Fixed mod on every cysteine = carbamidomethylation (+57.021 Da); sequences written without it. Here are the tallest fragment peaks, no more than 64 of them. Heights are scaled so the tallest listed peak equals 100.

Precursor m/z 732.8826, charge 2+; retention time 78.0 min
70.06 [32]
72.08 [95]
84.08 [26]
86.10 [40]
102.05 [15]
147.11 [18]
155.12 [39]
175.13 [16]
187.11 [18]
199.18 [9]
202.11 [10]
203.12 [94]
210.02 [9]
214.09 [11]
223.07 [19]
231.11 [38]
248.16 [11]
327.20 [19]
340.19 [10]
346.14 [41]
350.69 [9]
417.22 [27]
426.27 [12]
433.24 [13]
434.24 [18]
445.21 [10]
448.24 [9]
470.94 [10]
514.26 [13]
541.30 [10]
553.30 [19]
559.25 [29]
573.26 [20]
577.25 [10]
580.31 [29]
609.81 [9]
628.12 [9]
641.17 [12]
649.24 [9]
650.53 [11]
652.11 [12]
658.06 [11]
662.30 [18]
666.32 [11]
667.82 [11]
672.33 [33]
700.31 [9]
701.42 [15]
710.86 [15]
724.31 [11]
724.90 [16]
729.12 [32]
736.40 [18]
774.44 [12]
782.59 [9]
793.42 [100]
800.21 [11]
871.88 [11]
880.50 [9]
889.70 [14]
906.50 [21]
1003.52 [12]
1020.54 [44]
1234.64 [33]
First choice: VMDVNLGGVFNATK
Estimated probability: 99%
Chemical formula: C64H105N17O20S | Theoretical neutral mass: 1463.7442 Da | Matched intensity: 54% | Bonds covered: 10 of 13 | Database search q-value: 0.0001 | Measured neutral mass: 1463.751 Da
Interpreted peaks: 147.11 y1 +K, 248.16 y2 +T, 433.24 y4 +NA, 580.31 y5 +F, 736.40 y7 +GV, 793.42 y8 +G, 906.50 y9 +L, 1020.54 y10 +N, 1234.64 y12 +DV, 231.11 b2 +VM, 346.14 b3 +D, 445.21 b4 +V, 559.25 b5 +N, 672.33 b6 +L, 1003.52 y10-NH3, 203.12 a2, 327.20 internal VNL, 72.08 immonium V, 84.08 immonium K-NH3, 86.10 immonium L/I

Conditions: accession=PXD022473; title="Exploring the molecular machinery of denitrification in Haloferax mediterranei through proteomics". The biological material was derived from Haloferax mediterranei ATCC 33500. The sample: strain: R-4 (ATCC 33500); material: membrane fraction (detergent micelles); genotype: wild type; treatment: anaerobic with 50 mM nitrate (denitrifying); time: 6 days anaerobic incubation; medium: 20% salt water with 0.5% yeast extract; extract: Triton X-100 solubilised membrane proteins; method: reversed-phase peptide LC, positive ESI QTOF, Auto MS/MS. The enzyme used for digestion was trypsin. Fragmentation was carried out by CID.